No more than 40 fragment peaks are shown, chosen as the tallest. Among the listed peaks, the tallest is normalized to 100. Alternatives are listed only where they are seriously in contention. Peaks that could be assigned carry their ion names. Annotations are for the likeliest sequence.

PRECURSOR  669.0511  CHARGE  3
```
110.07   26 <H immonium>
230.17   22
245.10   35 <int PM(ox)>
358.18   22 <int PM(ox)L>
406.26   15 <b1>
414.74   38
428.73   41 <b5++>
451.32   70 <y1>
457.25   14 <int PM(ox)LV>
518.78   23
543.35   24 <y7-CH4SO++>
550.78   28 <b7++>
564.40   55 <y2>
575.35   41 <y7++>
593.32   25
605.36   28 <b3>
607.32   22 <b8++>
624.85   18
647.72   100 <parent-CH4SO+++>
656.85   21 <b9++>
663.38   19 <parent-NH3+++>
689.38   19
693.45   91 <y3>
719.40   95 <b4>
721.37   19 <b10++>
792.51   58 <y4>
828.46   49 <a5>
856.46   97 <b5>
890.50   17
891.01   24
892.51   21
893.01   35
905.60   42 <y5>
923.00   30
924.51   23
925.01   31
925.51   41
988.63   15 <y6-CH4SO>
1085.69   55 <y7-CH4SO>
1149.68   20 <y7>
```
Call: (tmtpro)-TAQNHPM(ox)LVELK(tmtpro) (0.99)
Monoisotopic mass: 2004.1323 Da | Mass error: -0.4 ppm | Cleavages seen: 9 of 11 | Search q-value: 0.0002 | Protein: U6 snRNA-associated Sm-like protein LSm4 (LSM4, Q9Y4Z0) | Location: 9-20 | Organism: Homo sapiens

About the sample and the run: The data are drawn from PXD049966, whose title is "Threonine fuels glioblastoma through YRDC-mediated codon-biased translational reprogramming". Sample from Homo sapiens. Sample conditions: strain: GSC456; material: glioblastoma stem cells; health: glioblastoma; fraction: 04. The peptides come from proteins digested with trypsin. Tandem mass spectra were obtained on Orbitrap Fusion Lumos by means of HCD fragmentation.